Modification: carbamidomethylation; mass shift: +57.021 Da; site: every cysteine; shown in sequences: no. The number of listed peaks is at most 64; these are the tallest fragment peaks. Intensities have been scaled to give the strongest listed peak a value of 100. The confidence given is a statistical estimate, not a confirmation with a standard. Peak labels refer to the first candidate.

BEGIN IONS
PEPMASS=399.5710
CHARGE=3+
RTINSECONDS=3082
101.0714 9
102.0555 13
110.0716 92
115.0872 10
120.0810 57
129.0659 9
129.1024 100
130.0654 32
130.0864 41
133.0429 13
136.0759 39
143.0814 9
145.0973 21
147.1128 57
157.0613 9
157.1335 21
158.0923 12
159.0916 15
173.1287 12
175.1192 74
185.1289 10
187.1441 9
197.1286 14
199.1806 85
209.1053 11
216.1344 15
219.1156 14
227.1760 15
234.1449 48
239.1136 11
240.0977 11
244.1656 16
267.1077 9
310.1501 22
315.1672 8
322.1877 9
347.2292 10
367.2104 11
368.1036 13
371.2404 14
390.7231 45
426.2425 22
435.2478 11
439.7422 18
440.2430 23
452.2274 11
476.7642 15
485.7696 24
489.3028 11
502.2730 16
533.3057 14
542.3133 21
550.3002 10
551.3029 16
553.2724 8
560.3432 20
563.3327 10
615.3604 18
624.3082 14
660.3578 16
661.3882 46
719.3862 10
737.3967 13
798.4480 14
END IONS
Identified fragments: 147.11: y1 | 234.14: y2 | 347.23: y3 | 489.30: y5 | 560.34: y6 | 661.39: y7 | 798.45: y8 | 435.25: y9++ | 485.77: y10++ | 542.31: y11++ | 227.18: b2 | 129.10: y1-H2O | 130.09: y1-NH3 | 216.13: y2-H2O | 390.72: y8-H2O++ | 426.24: y9-H2O++ | 476.76: y10-H2O++ | 533.31: y11-H2O++ | 199.18: a2 | 115.09: internal AA-CO | 143.08: internal AA | 157.13: internal AL-CO | 185.13: internal AL | 209.11: internal AH | 239.11: internal HT | 310.15: internal TAH | 315.17: internal TAAA | 110.07: imm. H
What it could be:
  LLTAHTAAALSK 99%
Modified residues: none
Elemental formula: C53H93N15O16
Monoisotopic mass: 1195.6925 Da
Precursor error: -1.1 ppm
Explained intensity: 57%
Bonds covered: 10 of 11
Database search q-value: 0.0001
Organism: Mus musculus
Neutral mass: 1195.691 Da
Stretches of unproven order: none

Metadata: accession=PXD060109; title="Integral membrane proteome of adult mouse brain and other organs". The specimen is from Mus musculus. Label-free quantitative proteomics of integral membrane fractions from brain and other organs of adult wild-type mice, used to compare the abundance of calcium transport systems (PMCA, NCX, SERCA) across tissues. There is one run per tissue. Sample conditions: genotype: wild type; material: skeletal muscle; extract: integral membrane fraction (carbonate-extracted); time: adult. Digested with trypsin.